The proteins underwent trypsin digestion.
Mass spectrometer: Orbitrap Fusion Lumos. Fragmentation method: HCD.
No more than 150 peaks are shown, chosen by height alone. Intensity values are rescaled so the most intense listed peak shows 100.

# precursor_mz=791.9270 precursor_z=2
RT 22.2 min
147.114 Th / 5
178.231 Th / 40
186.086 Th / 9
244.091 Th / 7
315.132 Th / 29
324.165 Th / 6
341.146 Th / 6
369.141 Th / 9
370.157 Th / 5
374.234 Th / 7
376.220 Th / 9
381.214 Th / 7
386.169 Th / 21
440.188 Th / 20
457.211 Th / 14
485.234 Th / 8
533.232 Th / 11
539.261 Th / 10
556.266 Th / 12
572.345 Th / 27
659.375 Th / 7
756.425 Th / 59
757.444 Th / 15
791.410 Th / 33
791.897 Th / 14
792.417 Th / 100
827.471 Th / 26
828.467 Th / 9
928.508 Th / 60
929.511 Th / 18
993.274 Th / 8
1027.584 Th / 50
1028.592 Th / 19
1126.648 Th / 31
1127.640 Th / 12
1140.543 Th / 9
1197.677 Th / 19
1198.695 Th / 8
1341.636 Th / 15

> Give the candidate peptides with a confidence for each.
ANEAAVVTAPSPVSAAK (99%)

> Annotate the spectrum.
y10 928.508 | y8 756.425 | y11 1027.584 | y12 1126.648 | b3 315.132 | y6 572.345 | y9 827.471 | b4 386.169 | y13 1197.677 | y11 M+1 1028.592 | y10 M+1 929.511 | b5 457.211 | b6 556.266 | y9 M+1 828.467 | b2 186.086 | b4-NH3 369.141 | y4 376.220 | int. PSPV 381.214 | y7 659.375 | y1 147.114